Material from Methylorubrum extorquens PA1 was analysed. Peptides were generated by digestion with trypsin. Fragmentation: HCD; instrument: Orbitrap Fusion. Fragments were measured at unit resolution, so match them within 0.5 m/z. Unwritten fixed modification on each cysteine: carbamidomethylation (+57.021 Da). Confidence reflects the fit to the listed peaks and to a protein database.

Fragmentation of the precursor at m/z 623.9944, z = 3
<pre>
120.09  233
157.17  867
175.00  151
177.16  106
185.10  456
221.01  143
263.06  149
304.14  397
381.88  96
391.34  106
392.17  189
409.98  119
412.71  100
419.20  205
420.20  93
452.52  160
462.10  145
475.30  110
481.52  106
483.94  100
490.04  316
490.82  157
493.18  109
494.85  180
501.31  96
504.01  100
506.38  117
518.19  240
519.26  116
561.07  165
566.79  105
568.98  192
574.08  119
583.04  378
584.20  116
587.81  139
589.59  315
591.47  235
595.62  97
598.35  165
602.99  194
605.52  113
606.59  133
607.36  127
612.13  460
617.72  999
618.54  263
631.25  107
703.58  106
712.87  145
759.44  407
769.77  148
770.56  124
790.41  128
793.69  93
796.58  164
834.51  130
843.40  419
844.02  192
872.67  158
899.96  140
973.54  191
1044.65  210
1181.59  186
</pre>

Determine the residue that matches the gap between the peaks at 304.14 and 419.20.
The spacing comes out at 115.06. That corresponds to aspartate (D), residue mass 115.03.

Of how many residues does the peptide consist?
A total of 17 residues.

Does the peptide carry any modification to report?
Negative.

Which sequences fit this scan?
ALFDEIHATLGALVDER
Probability correct: 99%

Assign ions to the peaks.
120.09 Imm-F; 157.17 a2; 175.00 y1; 185.10 b2; 304.14 y2; 419.20 y3; 518.19 y4; 591.47 y11(2+); 631.25 y5; 712.87 y13(2+); 759.44 y7; 769.77 y14(2+); 843.40 y15(2+); 899.96 y16(2+); 973.54 y9; 1044.65 y10; 1181.59 y11

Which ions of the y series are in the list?
y1, y2, y3, y4, y5, y7, y9, y10, y11, y13, y14, y15 and y16.